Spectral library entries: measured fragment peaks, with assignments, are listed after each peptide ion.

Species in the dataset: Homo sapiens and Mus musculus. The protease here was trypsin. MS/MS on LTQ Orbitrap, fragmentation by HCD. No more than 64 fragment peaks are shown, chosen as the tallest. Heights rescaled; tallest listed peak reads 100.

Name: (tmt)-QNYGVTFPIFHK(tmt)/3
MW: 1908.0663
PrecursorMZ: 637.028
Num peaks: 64
110.071 14 imm(H)
120.081 75 imm(F)
136.076 16 imm(Y)
156.077 4
175.119 8
178.350 7
183.113 4 internal-VT-18
183.149 32 internal-PI-28
198.076 5
201.123 5 internal-VT
211.144 17 internal-PI
221.128 6
227.102 6
230.170 42 intact tag
240.134 7
245.128 4 internal-FP
257.139 6 internal-FH-28
257.171 39 y2^2+
268.108 4
285.134 11 internal-FH
304.174 10
318.171 4
330.234 5 a1
330.705 21 y3^2+
346.682 10
358.212 5 internal-FPI
358.229 16 b1
376.276 85 y1
408.273 5
435.774 11 y5^2+
437.735 10
446.740 13
458.797 5
471.313 4
472.272 36 b2
472.794 10
488.319 12
495.324 4 y2-18
513.335 76 y2
522.328 7
571.862 4
607.340 14 a3
635.335 31 b3
660.403 68 y3
675.330 4 b4-17
692.357 100 b4
710.907 8
711.408 10
731.396 3
763.430 26 a5
773.487 16 y4
791.425 62 b5
848.446 14
864.477 8 a6
870.539 38 y5
874.462 51 b6-18
876.501 4
877.505 5
892.472 64 b6
995.515 3
1011.546 14 a7
1017.607 4 y6
1021.530 12 b7-18
1039.541 26 b7
Confidence in the match: near certain, 99%

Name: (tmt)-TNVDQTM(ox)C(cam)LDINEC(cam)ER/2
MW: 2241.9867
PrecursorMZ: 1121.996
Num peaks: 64
133.043 8 imm(C(cam))
147.697 4
158.092 6 y1-17
173.149 6
175.119 37 y1
176.159 5
176.166 5
178.350 11
188.159 6
230.170 42 intact tag
230.176 7
244.074 8
244.092 11 internal-DQ
269.124 5
272.069 4 internal-EC(cam)-18
287.134 6 y2-17
287.191 5
290.080 10 internal-EC(cam)
303.223 10 a1
304.161 7 y2
331.218 21 b1
357.176 4 internal-INE
389.148 13 internal-C(cam)LD
404.123 5 internal-NEC(cam)
417.266 13 a2
427.250 4 b2-18
445.261 39 b2
447.165 12 y3-17
464.191 22 y3
472.185 5
516.335 30 a3
544.329 19 b3
587.372 6
593.233 8 y4
631.360 5 a4
659.356 91 b4
676.381 5
690.249 11 y5-17
702.398 15
707.276 14 y5
759.418 8 a5
787.414 25 b5
803.333 6 y6-17
820.359 100 y6
860.467 8 a6
870.451 5 b6-18
888.461 17 b6
918.360 6 y7-17
935.386 12 y7
971.497 9 b7-64
989.397 6
1048.470 16 y8
1089.999 15 p-64^2+
1103.533 5
1131.527 6 b8-64
1208.499 11 y9
1265.520 32
1291.536 14 y10-64
1359.637 17 b10-64
1392.582 9 y11-64
1502.630 6
1503.615 14
1520.640 19 y12-64
1635.669 7 y13-64
Confidence in the match: near certain, 99%

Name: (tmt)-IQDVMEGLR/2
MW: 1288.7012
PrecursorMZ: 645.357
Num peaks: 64
110.071 6
112.087 4 imm(R-17)
115.087 4
116.071 5
120.081 5
136.076 7
143.118 9 internal-GL-28
156.113 3
158.092 22 y1-17
171.112 7 internal-GL
173.149 4
175.119 65 y1
176.159 3
178.344 3
178.351 12
186.153 4
188.159 6
230.170 91 intact tag
244.092 8 internal-QD
261.090 6 internal-ME
271.176 8 y2-17
288.203 4 y2
301.207 3
310.187 4
315.259 28 a1
318.112 7 internal-MEG
328.198 13 y3-17
343.161 9 internal-QDV
343.254 29 b1
345.224 57 y3
376.276 8
414.292 3
457.240 6 y4-17
471.313 13 b2
473.328 3
474.267 6 y4
514.357 7
558.308 3
586.340 100 b3
588.280 5 y5-17
605.306 9 y5
636.352 3 p-18^2+
636.845 3 p-17^2+
657.413 4 a4
685.407 58 b4
704.375 87 y6
788.454 5 a5
802.376 4 y7-17
816.448 35 b5
819.401 18 y7
917.495 7 a6
929.449 5 y8-18
930.434 7 y8-17
945.490 29 b6
947.459 41 y8
1002.512 41 b7
1060.543 21
1087.601 6
1114.555 14
1117.564 11
1131.580 44
1132.580 67
1134.589 34
1135.587 43
Confidence in the match: near certain, 99%

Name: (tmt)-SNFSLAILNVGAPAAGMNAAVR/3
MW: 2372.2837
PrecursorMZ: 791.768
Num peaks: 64
141.102 9 internal-AP-28
157.133 2
158.092 2 y1-17
169.097 11 internal-AP
175.119 14 y1
178.346 2
186.124 5 internal-NV-28
199.180 2 internal-IL-28
214.118 7 internal-NV
227.175 2 internal-IL
228.134 8 internal-LN
230.170 4 intact tag
240.134 5 internal-APA
257.161 2 y2-17
271.140 3 internal-NVG
297.156 5 internal-GAPA
317.203 2 b1
324.171 12
333.177 4
341.218 2 internal-ILN
345.224 3 y3
352.198 3
374.149 2 internal-AGMN
380.714 14
389.719 7
416.262 3 y4
425.237 13
428.196 2 internal-PAAGM
431.246 6 b2
445.186 3
479.250 2 y10^2+
481.779 3
513.278 3 y5-17
525.212 3
530.304 4 y5
542.239 3 internal-PAAGMN
550.319 4 a3
578.314 10 b3
613.276 3
637.351 3 a4
647.335 16 b4-18
661.345 2 y6
665.346 31 b4
684.313 2
718.366 11 y7
750.434 7 a5
760.419 6 b5-18
778.430 43 b5
789.403 15 y8
821.472 6 a6
849.467 100 b6
860.440 11 y9
934.556 3 a7
940.469 4 y10-17
957.493 52 y10
962.551 33 b7
1028.529 5 y11
1075.635 6 b8
1085.551 33 y12
1184.619 4 y13
1189.676 4 b9
1190.679 4 b9 isotope
1298.660 5 y14
1299.663 5 y14 isotope
Confidence in the match: near certain, 99%

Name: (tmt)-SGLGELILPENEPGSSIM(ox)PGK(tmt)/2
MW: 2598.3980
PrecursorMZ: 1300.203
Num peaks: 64
155.081 2 internal-PG
173.149 2
176.159 2
178.344 6
178.351 24
188.159 4
199.107 2 internal-PE-28
227.102 4 internal-PE
230.170 39 intact tag
242.113 3 internal-PGS
244.092 3 internal-EN
289.207 4 a1
300.155 3 internal-LGE
301.243 3
311.134 4
317.202 10 b1
329.145 3 internal-PGSS
341.145 7 internal-PEN
346.228 2 a2
374.223 15 b2
376.276 14 y1
414.234 3
433.297 4 y2
442.192 3
444.292 2
459.312 13 a3
470.187 11 internal-PENE
487.307 20 b3
525.266 4
528.334 13
530.349 77 y3
544.328 15 b4
583.271 4
613.386 39 y4-64
645.376 27 a5
673.371 99 b5
677.383 6 y4
726.470 5 y5-64
758.459 24 a6
768.444 3 b6-18
785.465 3
786.454 100 b6
813.501 7 y6-64
853.946 14
854.198 25
854.449 23
868.201 2
868.453 4
871.542 15 a7
881.528 3 b7-18
898.553 3
899.538 71 b7
957.554 4 y8-64
984.627 5 a8
1012.622 35 b8
1036.600 2
1054.607 27 y9-64
1118.604 4 y9
1183.648 2 y10-64
1268.703 3
1482.802 4
1523.787 9 y13-64
1524.790 12 y13-64 isotope
1637.874 3
Confidence in the match: near certain, 99%

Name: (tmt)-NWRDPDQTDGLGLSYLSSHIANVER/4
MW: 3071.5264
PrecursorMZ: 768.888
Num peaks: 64
110.071 66 imm(H)
136.076 100 imm(Y)
143.118 9
158.092 7 y1-17
175.119 48 y1
186.087 11 internal-AN
197.103 7 internal-SH-28
201.123 6 internal-LS
213.087 7 internal-DP
223.108 17 internal-SY-28
223.155 19 internal-HI-28
225.098 21 internal-SH
230.170 14 intact tag
240.134 10
251.103 8 internal-SY
251.150 10 internal-HI
269.124 7
287.135 9 y2-17
294.120 8 internal-SSH-18
299.172 9 internal-IAN
304.162 7 y2
312.130 20 internal-SSH
338.182 7 internal-SHI
344.214 13 b1
365.222 8
401.214 25 b4^2+
419.730 6 y7^2+
425.215 11 internal-LSSH
471.262 6
500.247 7 y4-17
507.254 49 b6^2+
517.274 12 y4
571.284 11 b7^2+
588.311 73 y5
679.321 51 b9^2+
679.823 58 b9^2+ isotope
701.395 52 y6
707.832 48 b10^2+
708.333 57 b10^2+ isotope
750.376 16
750.878 25
764.374 20 b11^2+
764.875 29 b11^2+ isotope
784.393 25 b4-17
792.885 59 b12^2+
793.386 96 b12^2+ isotope
801.421 24 b4
835.430 8
835.930 14
838.454 19 y7
849.427 14 b13^2+
849.928 27 b13^2+ isotope
883.938 19 b14-18^2+
884.439 38 b14-18^2+ isotope
892.944 13 b14^2+
893.445 26 b14^2+ isotope
925.486 19 y8
960.979 6
996.480 7 b6-17
1012.518 38 y9
1013.516 41 y9 isotope
1125.602 11 y10
1126.604 12 y10 isotope
1376.697 7
Confidence in the match: near certain, 99%